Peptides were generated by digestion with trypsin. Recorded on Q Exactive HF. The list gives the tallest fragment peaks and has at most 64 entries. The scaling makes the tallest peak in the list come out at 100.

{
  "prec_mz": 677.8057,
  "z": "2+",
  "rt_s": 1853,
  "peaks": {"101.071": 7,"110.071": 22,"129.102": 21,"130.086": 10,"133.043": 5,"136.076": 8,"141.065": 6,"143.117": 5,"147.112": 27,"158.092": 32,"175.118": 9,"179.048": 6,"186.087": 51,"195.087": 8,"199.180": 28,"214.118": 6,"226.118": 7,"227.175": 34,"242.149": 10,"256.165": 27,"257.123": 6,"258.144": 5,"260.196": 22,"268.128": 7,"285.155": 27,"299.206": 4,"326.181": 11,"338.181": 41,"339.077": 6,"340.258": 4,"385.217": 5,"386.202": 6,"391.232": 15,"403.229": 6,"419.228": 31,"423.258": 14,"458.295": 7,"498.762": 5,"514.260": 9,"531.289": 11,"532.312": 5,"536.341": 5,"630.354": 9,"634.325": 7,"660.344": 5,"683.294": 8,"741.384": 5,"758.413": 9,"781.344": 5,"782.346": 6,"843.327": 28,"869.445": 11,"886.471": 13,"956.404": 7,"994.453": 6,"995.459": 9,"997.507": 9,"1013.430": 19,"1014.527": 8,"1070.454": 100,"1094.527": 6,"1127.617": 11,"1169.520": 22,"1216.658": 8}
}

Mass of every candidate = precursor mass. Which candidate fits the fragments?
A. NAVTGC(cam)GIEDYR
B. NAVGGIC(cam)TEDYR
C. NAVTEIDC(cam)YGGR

Best fit: B
In terms of matched b and y ions, the counts are 7 for A, 10 for B and 6 for C.

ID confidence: very strong
What each peak is: 133.04 immonium C(cam) | 136.08 immonium Y | 158.09 a(2) | 175.12 y(1) | 186.09 b(2) | 214.12 VGG internal | 268.13 b(3)-NH3 | 285.16 b(3) | 338.18 y(2) | 683.29 y(5) | 843.33 y(6) | 956.40 y(7) | 1013.43 y(8) | 1070.45 y(9) | 1169.52 y(10)